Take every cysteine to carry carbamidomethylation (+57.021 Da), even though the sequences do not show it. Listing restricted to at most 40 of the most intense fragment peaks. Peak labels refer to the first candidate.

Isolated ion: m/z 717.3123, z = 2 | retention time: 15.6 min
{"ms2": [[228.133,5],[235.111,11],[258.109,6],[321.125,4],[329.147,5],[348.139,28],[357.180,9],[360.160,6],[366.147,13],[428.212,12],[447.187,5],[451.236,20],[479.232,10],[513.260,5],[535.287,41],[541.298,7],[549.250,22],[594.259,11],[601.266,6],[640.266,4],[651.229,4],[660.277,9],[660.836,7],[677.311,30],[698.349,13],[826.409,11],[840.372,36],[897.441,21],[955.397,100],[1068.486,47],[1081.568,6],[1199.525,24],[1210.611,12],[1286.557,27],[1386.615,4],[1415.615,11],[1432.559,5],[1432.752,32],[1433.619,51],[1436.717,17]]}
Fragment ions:
| m/z | ion |
|---|---|
| 235.111 | b2 |
| 258.109 | int. QE |
| 348.139 | b3-H2O |
| 360.160 | int. MID |
| 366.147 | b3 |
| 451.236 | a4 |
| 479.232 | b4 |
| 549.250 | y5 |
| 594.259 | b5 |
| 660.277 | y6-NH3 |
| 677.311 | y6 |
| 840.372 | y7 |
| 955.397 | y8 |
| 1068.486 | y9 |
| 1199.525 | y10 |
| 1286.557 | y11 |
| 1433.619 | precursor |
First choice: FSMIDYQEDSAK - 0.99
Formula: C62H92N14O23S; Precursor error: -5.6 ppm; Cleavages seen: 7 of 11; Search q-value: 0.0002; From protein: Uncharacterized protein (Amuc_1412, B2UKW2); Residues: 177-188; Precursor neutral mass: 1432.610 Da; Specificity: one end was not made by the enzyme; Residues the ladder does not order: E8-K12

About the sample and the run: The sample analysed here came from Akkermansia muciniphila ATCC BAA-835. Sample details: strain: ATCC BAA-835; treatment: monoculture; medium: BHI base medium; material: cell pellet; time: 24 h. Digestion protease: trypsin. The spectra were recorded on timsTOF Pro.